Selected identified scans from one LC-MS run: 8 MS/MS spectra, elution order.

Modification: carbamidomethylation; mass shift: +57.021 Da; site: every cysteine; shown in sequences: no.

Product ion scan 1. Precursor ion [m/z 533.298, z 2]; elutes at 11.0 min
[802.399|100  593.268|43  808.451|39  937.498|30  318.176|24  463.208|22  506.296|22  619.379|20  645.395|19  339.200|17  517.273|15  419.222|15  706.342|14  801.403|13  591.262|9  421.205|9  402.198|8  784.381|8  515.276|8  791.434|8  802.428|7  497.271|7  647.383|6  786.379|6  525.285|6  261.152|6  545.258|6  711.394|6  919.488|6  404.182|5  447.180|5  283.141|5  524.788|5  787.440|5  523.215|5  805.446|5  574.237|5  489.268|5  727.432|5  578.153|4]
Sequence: KEYLITGNK
Confidence: 99%
Runners-up: none
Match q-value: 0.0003
What each peak is:
ion	m/z
y(2)+	261.152
y(3)+	318.176
y(4)+	419.222
y(6)+	645.395
y(7)+	808.451
y(8)+	937.498
b(3)+	421.205
b(5)+	647.383
b(7)+	805.446
b(8)+	919.488
y(4)-NH3+	402.198
y(5)-NH3+	515.276
y(7)-NH3+	791.434
b(3)-NH3+	404.182
b(4)-NH3+	517.273
b(7)-H2O+	787.440
a(5)+	619.379
p-NH3++	524.788
p-NH3++ isotope	525.285

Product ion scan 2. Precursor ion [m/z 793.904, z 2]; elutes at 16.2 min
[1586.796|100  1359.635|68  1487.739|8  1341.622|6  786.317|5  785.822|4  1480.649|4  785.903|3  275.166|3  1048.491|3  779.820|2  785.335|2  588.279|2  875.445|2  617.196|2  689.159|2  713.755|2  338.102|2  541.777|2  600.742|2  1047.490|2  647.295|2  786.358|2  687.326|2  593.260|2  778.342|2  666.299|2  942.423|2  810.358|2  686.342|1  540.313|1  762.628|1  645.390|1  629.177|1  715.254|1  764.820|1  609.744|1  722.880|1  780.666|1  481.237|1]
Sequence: VKPSQGDDDITGVQK
Confidence: 90%
Runners-up: none
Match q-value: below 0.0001
What each peak is:
ion	m/z
y(6)+	645.390
y(8)+	875.445
y(10)+	1047.490
y(11)++	588.279
y(13)+	1359.635
y(14)+	1487.739
b(5)+	540.313
y(13)-H2O+	1341.622
b(8)-NH3+	810.358
p+	1586.796

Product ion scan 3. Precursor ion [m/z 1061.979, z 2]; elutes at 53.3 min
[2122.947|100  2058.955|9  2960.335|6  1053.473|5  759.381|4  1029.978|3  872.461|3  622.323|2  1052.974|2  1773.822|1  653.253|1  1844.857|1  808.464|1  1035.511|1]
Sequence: FMASTDSSNFYLHM(+15.99)SQLK
Confidence: 90%
Runners-up: none
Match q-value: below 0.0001
What each peak is:
ion	m/z
y(5)+	622.323
y(6)+	759.381
y(7)+	872.461
y(8)+	1035.511
y(15)+	1773.822
y(16)+	1844.857
b(6)+	653.253
y(7)-CH4SO+	808.464
p-CH4SO++	1029.978
p-H2O++	1052.974
p-NH3++	1053.473
p+	2122.947

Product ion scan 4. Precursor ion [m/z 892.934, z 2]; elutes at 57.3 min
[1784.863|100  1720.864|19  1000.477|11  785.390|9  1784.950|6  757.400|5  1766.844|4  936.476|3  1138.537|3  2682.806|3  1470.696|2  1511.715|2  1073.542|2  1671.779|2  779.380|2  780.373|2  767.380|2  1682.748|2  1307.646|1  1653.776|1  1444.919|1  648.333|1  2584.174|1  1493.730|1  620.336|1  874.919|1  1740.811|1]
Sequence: LNSYGLHPFYM(+15.99)GLEK
Confidence: 90%
Runners-up: none
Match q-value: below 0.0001
What each peak is:
ion	m/z
y(8)+	1000.477
y(11)+	1307.646
y(12)+	1470.696
y(13)++	779.380
y(14)+	1671.779
b(6)+	648.333
b(7)+	785.390
y(8)-CH4SO+	936.476
y(9)-CH4SO+	1073.542
y(13)-CH4SO+	1493.730
y(14)-H2O+	1653.776
b(7)-H2O+	767.380
a(6)+	620.336
a(7)+	757.400
p+	1784.863

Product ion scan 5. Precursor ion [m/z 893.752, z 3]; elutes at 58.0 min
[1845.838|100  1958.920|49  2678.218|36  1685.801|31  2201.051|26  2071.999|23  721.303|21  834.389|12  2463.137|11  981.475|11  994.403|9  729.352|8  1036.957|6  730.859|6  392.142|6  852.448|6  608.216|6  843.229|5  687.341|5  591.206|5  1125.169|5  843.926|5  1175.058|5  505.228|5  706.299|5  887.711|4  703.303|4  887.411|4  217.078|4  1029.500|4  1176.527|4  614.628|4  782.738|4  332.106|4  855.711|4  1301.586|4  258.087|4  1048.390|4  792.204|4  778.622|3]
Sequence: SEDFELICPESPDTTVKHNEFGK
Confidence: 90%
Runners-up: none
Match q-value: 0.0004
What each peak is:
ion	m/z
y(15)+	1685.801
y(16)+	1845.838
y(17)+	1958.920
y(18)+	2071.999
y(19)+	2201.051
y(21)+	2463.137
b(2)+	217.078
b(3)+	332.106
b(5)+	608.216
b(6)+	721.303
b(7)+	834.389
b(8)+	994.403
internal CP	258.087
internal EDF	392.142
internal DFEL	505.228

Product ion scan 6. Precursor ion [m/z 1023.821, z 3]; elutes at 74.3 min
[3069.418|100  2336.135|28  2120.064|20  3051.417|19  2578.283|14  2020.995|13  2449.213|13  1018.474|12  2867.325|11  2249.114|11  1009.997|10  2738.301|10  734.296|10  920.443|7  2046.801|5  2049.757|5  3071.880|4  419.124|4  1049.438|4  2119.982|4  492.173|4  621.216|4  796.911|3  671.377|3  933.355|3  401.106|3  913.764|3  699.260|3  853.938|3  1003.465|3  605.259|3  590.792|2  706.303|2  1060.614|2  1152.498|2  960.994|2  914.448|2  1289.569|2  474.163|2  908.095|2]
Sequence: TTECELSEVTDVDAGGKPIFGPSAGADAFK
Confidence: 90%
Runners-up: none
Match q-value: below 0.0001
What each peak is:
ion	m/z
y(10)+	920.443
y(12)++	590.792
y(21)+	2020.995
y(22)+	2120.064
y(23)+	2249.114
y(24)+	2336.135
y(25)+	2449.213
y(26)+	2578.283
y(27)+	2738.301
y(28)+	2867.325
b(4)+	492.173
b(5)+	621.216
b(6)+	734.296
b(9)+	1049.438
b(4)-H2O+	474.163
a(6)+	706.303
p+	3069.418
internal ECE	419.124

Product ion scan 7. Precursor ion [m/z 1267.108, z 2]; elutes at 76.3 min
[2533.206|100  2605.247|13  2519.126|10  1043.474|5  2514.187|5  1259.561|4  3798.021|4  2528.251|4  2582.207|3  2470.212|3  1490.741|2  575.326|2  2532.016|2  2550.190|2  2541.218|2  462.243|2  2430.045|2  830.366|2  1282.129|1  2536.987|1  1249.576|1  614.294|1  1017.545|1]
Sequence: GIGWEASEGGVPM(+15.99)TQSQNLITWR
Confidence: 90%
Runners-up: none
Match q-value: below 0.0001
What each peak is:
ion	m/z
y(3)+	462.243
y(4)+	575.326
y(8)+	1017.545
y(12)+	1490.741
b(6)+	614.294
b(8)+	830.366
b(11)+	1043.474
p+	2533.206

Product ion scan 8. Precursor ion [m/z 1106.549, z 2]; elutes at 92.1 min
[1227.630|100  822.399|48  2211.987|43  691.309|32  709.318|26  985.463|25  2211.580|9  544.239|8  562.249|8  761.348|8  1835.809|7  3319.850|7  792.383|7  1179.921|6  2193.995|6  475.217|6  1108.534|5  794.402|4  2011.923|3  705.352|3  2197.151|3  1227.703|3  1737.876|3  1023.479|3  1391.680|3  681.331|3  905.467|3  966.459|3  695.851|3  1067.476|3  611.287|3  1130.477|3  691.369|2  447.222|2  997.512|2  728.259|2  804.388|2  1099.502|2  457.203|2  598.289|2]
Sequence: (-17.03)-QISYSFLYPPQLSSSQEVR
Confidence: 90%
Runners-up: none
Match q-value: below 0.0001
What each peak is:
ion	m/z
y(6)+	705.352
y(7)+	792.383
y(8)+	905.467
y(11)+	1227.630
y(12)++	695.851
y(15)+	1737.876
b(4)+	475.217
b(5)+	562.249
b(6)+	709.318
b(7)+	822.399
b(8)+	985.463
b(4)-H2O+	457.203
b(5)-H2O+	544.239
b(6)-H2O+	691.309
b(7)-H2O+	804.388
a(4)+	447.222
a(7)+	794.402

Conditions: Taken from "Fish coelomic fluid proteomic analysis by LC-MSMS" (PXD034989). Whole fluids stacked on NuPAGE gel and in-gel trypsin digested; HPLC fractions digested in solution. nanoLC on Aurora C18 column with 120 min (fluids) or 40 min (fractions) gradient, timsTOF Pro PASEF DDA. The proteins were cleaved with trypsin. The spectra were recorded on timsTOF Pro.